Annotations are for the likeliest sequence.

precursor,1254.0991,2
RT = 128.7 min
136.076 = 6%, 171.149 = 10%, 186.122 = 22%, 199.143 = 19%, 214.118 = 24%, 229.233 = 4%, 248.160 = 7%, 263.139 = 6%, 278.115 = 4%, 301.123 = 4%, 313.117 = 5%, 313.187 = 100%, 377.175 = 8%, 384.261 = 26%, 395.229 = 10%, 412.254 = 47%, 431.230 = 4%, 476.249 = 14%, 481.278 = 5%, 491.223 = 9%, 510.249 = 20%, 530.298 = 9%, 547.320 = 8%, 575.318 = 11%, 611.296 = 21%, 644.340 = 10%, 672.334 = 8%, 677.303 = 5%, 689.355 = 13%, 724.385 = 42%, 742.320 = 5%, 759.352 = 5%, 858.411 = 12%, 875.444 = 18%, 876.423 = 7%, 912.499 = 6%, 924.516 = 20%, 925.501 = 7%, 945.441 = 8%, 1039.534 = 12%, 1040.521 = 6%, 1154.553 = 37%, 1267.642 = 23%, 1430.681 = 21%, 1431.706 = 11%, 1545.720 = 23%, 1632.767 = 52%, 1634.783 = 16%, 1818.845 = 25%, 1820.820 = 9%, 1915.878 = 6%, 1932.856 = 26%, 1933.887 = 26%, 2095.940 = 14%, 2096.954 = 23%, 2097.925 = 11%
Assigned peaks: y2 (248.160); y3 (395.229); y4 (510.249); y5 (611.296); y6 (724.385); y8 (924.516); y9 (1039.534); y10 (1154.553); y11 (1267.642); y12 (1430.681); y13 (1545.720); y14 (1632.767); y15 (1818.845); y16 (1932.856); y17 (2095.940); b2 (199.143); b3 (313.187); b4 (412.254); b5 (575.318); b6 (689.355); b7 (875.444); y16-NH3 (1915.878); b6-NH3 (672.334); b7-NH3 (858.411); b8-NH3 (945.441); a2 (171.149); a4 (384.261); a5 (547.320); int VN-CO (186.122); int VN (214.118); int VY (263.139); int YN (278.115); int VNVY (476.249); int NVYN (491.223); immonium Y (136.076); y17+i (2096.954)
Putative peptide: VVNVYNWSDYIDDSILTDFTK
Estimated probability: 99%
Other candidates: -
Modifications: none
Monoisotopic mass: 2506.1904 Da
Error: -2.7 ppm
Cleavages seen: 17 of 20
Order not fixed by the main ion series: S14-I15, T20-K21

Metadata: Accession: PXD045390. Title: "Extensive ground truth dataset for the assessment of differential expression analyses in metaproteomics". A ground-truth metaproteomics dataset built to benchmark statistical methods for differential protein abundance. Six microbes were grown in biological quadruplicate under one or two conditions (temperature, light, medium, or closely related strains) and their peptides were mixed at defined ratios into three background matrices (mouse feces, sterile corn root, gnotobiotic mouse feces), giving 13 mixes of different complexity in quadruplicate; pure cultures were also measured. Peptides were produced with trypsin as the protease. Instrument used: Orbitrap Exploris 480. Fragmentation used: HCD.